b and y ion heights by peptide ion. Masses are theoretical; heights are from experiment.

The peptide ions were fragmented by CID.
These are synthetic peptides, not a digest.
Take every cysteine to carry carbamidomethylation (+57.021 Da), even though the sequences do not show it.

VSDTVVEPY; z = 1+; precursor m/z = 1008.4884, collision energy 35
mass:279.134 | ab:0.1 | assignment:y2
mass:302.135 | ab:0.5 | assignment:b3
mass:403.182 | ab:3.6 | assignment:b4
mass:408.177 | ab:4.1 | assignment:y3
mass:502.251 | ab:13.9 | assignment:b5
mass:507.245 | ab:2.3 | assignment:y4
mass:601.319 | ab:11.8 | assignment:b6
mass:606.313 | ab:0.7 | assignment:y5
mass:707.361 | ab:0.8 | assignment:y6
mass:730.362 | ab:100.0 | assignment:b7
mass:822.388 | ab:0.3 | assignment:y7
mass:827.415 | ab:19.8 | assignment:b8
mass:909.420 | ab:0.4 | assignment:y8

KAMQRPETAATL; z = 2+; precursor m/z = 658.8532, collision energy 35
mass:200.139 | ab:0.7 | assignment:b2
mass:233.150 | ab:5.1 | assignment:y2
mass:304.187 | ab:1.1 | assignment:y3
mass:331.180 | ab:1.1 | assignment:b3
mass:375.224 | ab:0.2 | assignment:y4
mass:421.221 | ab:1.0 | assignment:b7(2+)
mass:459.238 | ab:1.2 | assignment:b4
mass:471.745 | ab:4.6 | assignment:b8(2+)
mass:476.271 | ab:1.9 | assignment:y5
mass:493.767 | ab:4.4 | assignment:y9(2+)
mass:507.263 | ab:18.0 | assignment:b9(2+)
mass:542.782 | ab:67.3 | assignment:b10(2+)
mass:559.287 | ab:0.9 | assignment:y10(2+)
mass:593.306 | ab:100.0 | assignment:b11(2+)
mass:594.806 | ab:4.0 | assignment:y11(2+)
mass:605.314 | ab:1.5 | assignment:y6
mass:615.340 | ab:14.2 | assignment:b5
mass:702.367 | ab:6.9 | assignment:y7
mass:712.392 | ab:0.6 | assignment:b6
mass:841.435 | ab:9.3 | assignment:b7
mass:858.468 | ab:8.2 | assignment:y8
mass:942.483 | ab:3.4 | assignment:b8
mass:986.527 | ab:8.1 | assignment:y9
mass:1013.520 | ab:8.2 | assignment:b9
mass:1084.557 | ab:18.6 | assignment:b10
mass:1117.567 | ab:11.7 | assignment:y10
mass:1185.604 | ab:0.9 | assignment:b11
mass:1188.604 | ab:18.3 | assignment:y11

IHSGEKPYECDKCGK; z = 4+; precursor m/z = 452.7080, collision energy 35
mass:147.113 | ab:0.2 | assignment:y1
mass:182.586 | ab:0.2 | assignment:y3(2+)
mass:198.106 | ab:0.1 | assignment:b4(2+)
mass:204.134 | ab:0.5 | assignment:y2
mass:218.119 | ab:0.1 | assignment:b6(3+)
mass:246.634 | ab:2.0 | assignment:y4(2+)
mass:251.150 | ab:25.9 | assignment:b2
mass:256.444 | ab:0.2 | assignment:y6(3+)
mass:262.627 | ab:0.1 | assignment:b5(2+)
mass:299.458 | ab:0.3 | assignment:y7(3+)
mass:304.147 | ab:0.4 | assignment:y5(2+)
mass:326.674 | ab:0.8 | assignment:b6(2+)
mass:338.182 | ab:2.2 | assignment:b3
mass:347.838 | ab:0.2 | assignment:b9(3+)
mass:364.165 | ab:2.4 | assignment:y3
mass:375.201 | ab:1.9 | assignment:b7(2+)
mass:384.162 | ab:5.4 | assignment:y6(2+)
mass:386.164 | ab:38.3 | assignment:y9(3+)
mass:395.204 | ab:0.8 | assignment:b4
mass:401.182 | ab:0.1 | assignment:b10(3+)
mass:428.862 | ab:1.6 | assignment:y10(3+)
mass:439.524 | ab:2.3 | assignment:b11(3+)
mass:456.732 | ab:0.1 | assignment:b8(2+)
mass:471.876 | ab:0.2 | assignment:y11(3+)
mass:490.883 | ab:7.8 | assignment:y12(3+)
mass:492.260 | ab:2.2 | assignment:y4
mass:519.894 | ab:100.0 | assignment:y13(3+)
mass:521.254 | ab:4.3 | assignment:b9(2+)
mass:524.246 | ab:8.4 | assignment:b5
mass:530.215 | ab:6.2 | assignment:y8(2+)
mass:535.566 | ab:0.2 | assignment:b13(3+)
mass:554.573 | ab:7.2 | assignment:b14(3+)
mass:565.580 | ab:29.6 | assignment:y14(3+)
mass:578.742 | ab:48.8 | assignment:y9(2+)
mass:601.269 | ab:0.3 | assignment:b10(2+)
mass:607.287 | ab:0.8 | assignment:y5
mass:642.789 | ab:1.4 | assignment:y10(2+)
mass:652.341 | ab:4.0 | assignment:b6
mass:658.782 | ab:0.5 | assignment:b11(2+)
mass:707.310 | ab:0.6 | assignment:y11(2+)
mass:722.830 | ab:0.5 | assignment:b12(2+)
mass:735.821 | ab:1.6 | assignment:y12(2+)
mass:749.394 | ab:0.4 | assignment:b7
mass:767.317 | ab:1.3 | assignment:y6
mass:896.360 | ab:0.6 | assignment:y7
mass:1041.500 | ab:0.1 | assignment:b9
mass:1156.476 | ab:0.1 | assignment:y9
mass:1201.531 | ab:0.1 | assignment:b10

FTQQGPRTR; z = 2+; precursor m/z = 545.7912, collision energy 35
mass:175.119 | ab:53.8 | assignment:y1
mass:249.123 | ab:33.7 | assignment:b2
mass:265.164 | ab:9.2 | assignment:y4(2+)
mass:276.167 | ab:73.7 | assignment:y2
mass:293.675 | ab:20.5 | assignment:y5(2+)
mass:357.704 | ab:76.0 | assignment:y6(2+)
mass:377.182 | ab:28.2 | assignment:b3
mass:408.212 | ab:3.8 | assignment:b7(2+)
mass:421.733 | ab:79.0 | assignment:y7(2+)
mass:432.268 | ab:17.0 | assignment:y3
mass:458.735 | ab:15.3 | assignment:b8(2+)
mass:472.257 | ab:100.0 | assignment:y8(2+)
mass:505.241 | ab:33.5 | assignment:b4
mass:529.320 | ab:76.5 | assignment:y4
mass:562.262 | ab:9.6 | assignment:b5
mass:586.342 | ab:59.7 | assignment:y5
mass:659.315 | ab:1.5 | assignment:b6
mass:714.401 | ab:21.7 | assignment:y6
mass:815.416 | ab:48.7 | assignment:b7
mass:842.459 | ab:8.1 | assignment:y7
mass:916.464 | ab:80.2 | assignment:b8